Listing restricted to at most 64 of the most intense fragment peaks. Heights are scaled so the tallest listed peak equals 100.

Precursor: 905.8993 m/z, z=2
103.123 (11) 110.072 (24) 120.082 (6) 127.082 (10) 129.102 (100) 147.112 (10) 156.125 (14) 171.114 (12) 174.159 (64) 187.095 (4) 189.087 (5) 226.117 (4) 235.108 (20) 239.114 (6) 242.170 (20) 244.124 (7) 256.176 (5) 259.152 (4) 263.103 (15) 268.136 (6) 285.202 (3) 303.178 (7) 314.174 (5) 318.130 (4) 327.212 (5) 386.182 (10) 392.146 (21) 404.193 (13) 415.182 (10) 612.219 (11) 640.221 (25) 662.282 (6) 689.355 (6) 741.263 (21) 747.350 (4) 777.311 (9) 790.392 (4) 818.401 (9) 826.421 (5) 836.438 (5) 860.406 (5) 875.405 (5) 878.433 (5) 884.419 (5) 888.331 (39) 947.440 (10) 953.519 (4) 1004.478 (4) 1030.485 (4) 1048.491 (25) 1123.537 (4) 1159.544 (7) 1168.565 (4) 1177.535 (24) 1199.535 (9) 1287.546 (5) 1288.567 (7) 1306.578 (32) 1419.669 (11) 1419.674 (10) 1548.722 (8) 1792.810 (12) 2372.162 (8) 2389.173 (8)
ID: DFELEETEEEKEQR
Reliability: near certain, 99%
PTMs: none
Explained intensity: 25%
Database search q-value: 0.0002
Measured neutral mass: 1809.784 Da
Fragment annotation: 120.082 -> imm. F, 235.108 -> a2, 263.103 -> b2, 303.178 -> y2, 392.146 -> b3, 689.355 -> y5, 818.401 -> y6, 947.440 -> y7, 1030.485 -> y8-H2O, 1048.491 -> y8, 1177.535 -> y9, 1288.567 -> y10-H2O, 1306.578 -> y10, 1419.669 -> y11

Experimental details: The enzyme used for digestion was trypsin.